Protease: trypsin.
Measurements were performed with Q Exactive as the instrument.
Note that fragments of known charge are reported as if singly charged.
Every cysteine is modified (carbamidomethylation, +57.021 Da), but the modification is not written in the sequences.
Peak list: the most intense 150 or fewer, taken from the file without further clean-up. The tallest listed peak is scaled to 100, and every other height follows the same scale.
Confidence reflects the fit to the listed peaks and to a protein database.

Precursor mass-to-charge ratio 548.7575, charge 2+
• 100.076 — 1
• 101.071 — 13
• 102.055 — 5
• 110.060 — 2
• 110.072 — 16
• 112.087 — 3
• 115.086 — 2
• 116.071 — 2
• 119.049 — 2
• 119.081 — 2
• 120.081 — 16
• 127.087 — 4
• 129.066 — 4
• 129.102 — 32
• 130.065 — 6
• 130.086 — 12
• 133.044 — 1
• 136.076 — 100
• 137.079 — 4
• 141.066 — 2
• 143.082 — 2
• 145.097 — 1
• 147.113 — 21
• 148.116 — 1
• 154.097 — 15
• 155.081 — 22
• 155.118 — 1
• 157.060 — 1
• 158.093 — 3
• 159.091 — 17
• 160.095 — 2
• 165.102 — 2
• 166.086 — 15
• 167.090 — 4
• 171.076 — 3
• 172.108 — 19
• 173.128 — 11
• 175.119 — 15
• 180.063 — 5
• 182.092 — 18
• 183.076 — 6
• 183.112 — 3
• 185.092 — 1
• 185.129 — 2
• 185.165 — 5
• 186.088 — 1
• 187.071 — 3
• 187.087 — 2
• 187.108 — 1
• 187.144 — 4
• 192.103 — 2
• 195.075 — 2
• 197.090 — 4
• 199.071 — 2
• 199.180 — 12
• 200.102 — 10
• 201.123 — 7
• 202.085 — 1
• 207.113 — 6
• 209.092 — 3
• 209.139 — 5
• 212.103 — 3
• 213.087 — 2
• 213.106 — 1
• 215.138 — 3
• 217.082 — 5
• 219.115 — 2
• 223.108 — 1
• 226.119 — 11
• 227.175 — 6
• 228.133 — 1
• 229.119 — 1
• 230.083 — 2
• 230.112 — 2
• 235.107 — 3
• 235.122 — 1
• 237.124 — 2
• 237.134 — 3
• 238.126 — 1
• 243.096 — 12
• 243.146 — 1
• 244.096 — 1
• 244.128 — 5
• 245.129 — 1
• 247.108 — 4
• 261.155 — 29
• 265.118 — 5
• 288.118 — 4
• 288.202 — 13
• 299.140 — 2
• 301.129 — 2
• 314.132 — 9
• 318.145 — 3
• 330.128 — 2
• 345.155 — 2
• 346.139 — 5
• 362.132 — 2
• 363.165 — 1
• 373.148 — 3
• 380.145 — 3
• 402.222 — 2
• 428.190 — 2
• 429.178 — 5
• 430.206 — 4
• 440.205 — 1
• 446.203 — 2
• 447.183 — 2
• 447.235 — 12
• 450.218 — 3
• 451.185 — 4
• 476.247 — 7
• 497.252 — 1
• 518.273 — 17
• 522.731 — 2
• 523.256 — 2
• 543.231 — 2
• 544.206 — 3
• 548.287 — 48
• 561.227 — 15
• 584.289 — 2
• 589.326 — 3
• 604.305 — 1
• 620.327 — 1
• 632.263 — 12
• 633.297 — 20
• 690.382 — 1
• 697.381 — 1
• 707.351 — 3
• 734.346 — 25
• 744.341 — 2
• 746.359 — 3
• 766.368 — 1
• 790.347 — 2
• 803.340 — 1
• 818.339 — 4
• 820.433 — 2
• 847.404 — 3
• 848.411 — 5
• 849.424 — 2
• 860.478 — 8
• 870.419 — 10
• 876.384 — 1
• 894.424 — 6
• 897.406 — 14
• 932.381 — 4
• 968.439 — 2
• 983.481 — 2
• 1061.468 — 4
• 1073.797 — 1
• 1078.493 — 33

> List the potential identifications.
QAYTDAWNK
Posterior probability: 99%
Other contenders: none

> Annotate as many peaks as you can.
a1 (101.07), y1-H2O (129.10), y1-NH3 (130.09), immonium Y (136.08), immonium Y isotope (137.08), y1 (147.11), y1 isotope (148.12), immonium W (159.09), immonium W isotope (160.10), a2 (172.11), b2-H2O (182.09), b2-NH3 (183.08), int. DA (187.07), int. TD-H2O (199.07), b2 (200.10), int. AY-CO (207.11), int. TD (217.08), int. AY (235.11), int. YT-CO (237.12), y2-H2O (243.15), y2-NH3 (244.13), y2-NH3 isotope (245.13), int. YT-H2O (247.11), y2 (261.16), int. YT (265.12), int. TDA (288.12), int. WN (301.13), b3-H2O (345.16), b3-NH3 (346.14), int. YTD-H2O (362.13), b3 (363.17), int. DAW (373.15), int. YTD (380.15), y3-NH3 (430.21), y7-H2O^2 (440.21), b4-H2O (446.20), b4-NH3 (447.18), y3 (447.24), int. AYTD (451.19), y4 (518.27), b5-H2O (561.23), b6-H2O (632.26), y5 (633.30), y6 (734.35), b7-H2O (818.34), y7 (897.41), b8-H2O (932.38), y8 (968.44)

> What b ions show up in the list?
b2 and b3.

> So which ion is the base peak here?
At m/z 136.076: immonium Y, corresponding to the immonium ion of tyrosine.